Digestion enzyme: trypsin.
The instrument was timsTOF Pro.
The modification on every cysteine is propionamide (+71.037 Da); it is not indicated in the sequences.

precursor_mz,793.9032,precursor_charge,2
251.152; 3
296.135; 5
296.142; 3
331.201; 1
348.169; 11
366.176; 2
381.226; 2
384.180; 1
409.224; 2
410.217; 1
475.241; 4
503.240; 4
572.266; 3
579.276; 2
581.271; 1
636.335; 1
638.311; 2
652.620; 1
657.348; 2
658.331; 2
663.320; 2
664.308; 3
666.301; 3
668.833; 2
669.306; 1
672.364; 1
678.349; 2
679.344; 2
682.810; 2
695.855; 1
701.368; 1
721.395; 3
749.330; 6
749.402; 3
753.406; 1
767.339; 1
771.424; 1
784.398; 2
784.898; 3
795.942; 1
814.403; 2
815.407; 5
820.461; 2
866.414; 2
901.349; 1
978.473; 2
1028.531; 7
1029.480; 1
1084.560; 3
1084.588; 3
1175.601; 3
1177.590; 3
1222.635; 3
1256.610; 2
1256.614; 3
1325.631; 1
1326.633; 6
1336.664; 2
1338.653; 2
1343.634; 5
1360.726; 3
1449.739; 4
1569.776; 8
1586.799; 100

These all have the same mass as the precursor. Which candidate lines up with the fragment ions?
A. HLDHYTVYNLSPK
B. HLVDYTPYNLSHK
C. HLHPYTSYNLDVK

A, HLDHYTVYNLSPK. The b and y ions that match come to 18 for A, 4 for B and 4 for C.

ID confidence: 0.99
Peak annotations: 251.152 [b2] | 331.201 [y3] | 348.169 [b3-18] | 366.176 [b3] | 384.180 [b6^2] | 475.241 [a4] | 503.240 [b4] | 572.266 [b9^2] | 638.311 [a5] | 663.320 [b11-18^2] | 666.301 [b5] | 668.833 [y11^2] | 721.395 [y6] | 749.330 [b6-18] | 767.339 [b6] | 784.898 [precursor-18^2] | 820.461 [y7] | 866.414 [b7] | 1029.480 [b8] | 1084.560 [y9] | 1256.610 [b10] | 1325.631 [b11-18] | 1326.633 [b11-17] | 1336.664 [y11] | 1343.634 [b11] | 1449.739 [y12] | 1586.799 [precursor]
Another precursor seems to contribute: SHAIFTIHVCQTR [z=2] - 296.135 [b3] | 409.224 [b4] | 814.403 [y6] | 1028.531 [y8] | 1175.601 [y9]